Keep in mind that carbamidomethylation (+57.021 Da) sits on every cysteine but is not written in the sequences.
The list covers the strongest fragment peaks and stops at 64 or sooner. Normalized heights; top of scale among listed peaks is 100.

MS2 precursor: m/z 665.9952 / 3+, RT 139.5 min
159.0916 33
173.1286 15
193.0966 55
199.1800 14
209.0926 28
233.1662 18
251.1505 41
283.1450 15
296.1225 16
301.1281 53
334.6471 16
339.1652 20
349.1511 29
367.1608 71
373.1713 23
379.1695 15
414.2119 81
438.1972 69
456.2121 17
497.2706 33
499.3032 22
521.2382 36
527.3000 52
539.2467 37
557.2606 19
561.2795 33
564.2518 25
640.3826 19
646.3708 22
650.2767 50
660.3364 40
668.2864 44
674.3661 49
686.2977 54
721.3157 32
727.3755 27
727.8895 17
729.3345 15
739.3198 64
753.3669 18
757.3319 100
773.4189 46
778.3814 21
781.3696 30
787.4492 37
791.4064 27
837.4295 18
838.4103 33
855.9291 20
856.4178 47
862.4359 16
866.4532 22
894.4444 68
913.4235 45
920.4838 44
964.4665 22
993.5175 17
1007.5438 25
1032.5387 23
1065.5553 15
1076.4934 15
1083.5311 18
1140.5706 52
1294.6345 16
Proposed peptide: EPSAATEAVGYFLYHLID, probability 99%
Chemical formula: C93H134N20O29
Monoisotopic mass: 1994.9626 Da
Precursor mass error: +0.6 ppm
Explained intensity: 56%
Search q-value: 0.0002
Protein match: Leucine-rich PPR motif-containing protein, mitochondrial (Lrpprc, G3GV47)
Protein's organism: Cricetulus griseus
Annotation: 209.09 -> b2-H2O; 251.15 -> internal HL; 296.12 -> b3-H2O; 301.13 -> internal YH; 367.16 -> b4-H2O; 373.17 -> internal AATE; 414.21 -> internal LYH; 438.20 -> b5-H2O; 456.21 -> b5; 497.27 -> y4; 527.30 -> internal LYHL; 539.25 -> b6-H2O; 557.26 -> b6; 561.28 -> internal FLYH; 660.34 -> y5; 668.29 -> b7-H2O; 686.30 -> b7; 739.32 -> b8-H2O; 757.33 -> b8; 773.42 -> y6; 838.41 -> b9-H2O; 856.42 -> b9; 913.42 -> b10; 920.48 -> y7; 1065.56 -> y8-H2O; 1076.49 -> b11; 1083.53 -> y8; 1140.57 -> y9

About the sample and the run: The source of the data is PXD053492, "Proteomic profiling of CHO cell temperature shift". The sample originates from Cricetulus griseus. Recorded for this sample: strain: CHO-K1 (monoclonal antibody producing); material: cells; medium: SFM-II; treatment: 37 °C (no shift). Proteolytic enzyme: trypsin. Run on Orbitrap Eclipse, fragmented with HCD.